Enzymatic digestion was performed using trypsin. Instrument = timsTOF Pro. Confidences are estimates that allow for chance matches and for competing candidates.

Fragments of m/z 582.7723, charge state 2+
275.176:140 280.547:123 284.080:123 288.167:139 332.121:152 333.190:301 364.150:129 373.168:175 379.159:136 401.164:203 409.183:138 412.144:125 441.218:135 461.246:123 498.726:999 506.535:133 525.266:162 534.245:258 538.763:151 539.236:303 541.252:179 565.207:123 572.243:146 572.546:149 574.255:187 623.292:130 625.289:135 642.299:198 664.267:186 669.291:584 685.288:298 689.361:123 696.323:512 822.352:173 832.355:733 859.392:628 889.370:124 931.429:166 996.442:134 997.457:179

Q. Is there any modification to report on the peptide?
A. No, none to report.

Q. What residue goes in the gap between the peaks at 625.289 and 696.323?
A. Observed difference: 71.034. Matching residue: alanine (A). Residue mass: 71.037.

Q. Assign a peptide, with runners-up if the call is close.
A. PAHYAEYWK
Estimated probability: 99%

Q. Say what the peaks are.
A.
333.19,y2
625.29,y4
696.32,y5
859.39,y6
996.44,y7
498.73,y7^2+
534.25,y8^2+
669.29,b6
832.36,b7
574.26,precursor-17^2+

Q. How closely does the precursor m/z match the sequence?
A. Error -8.5 ppm vs. calculated m/z 582.7773.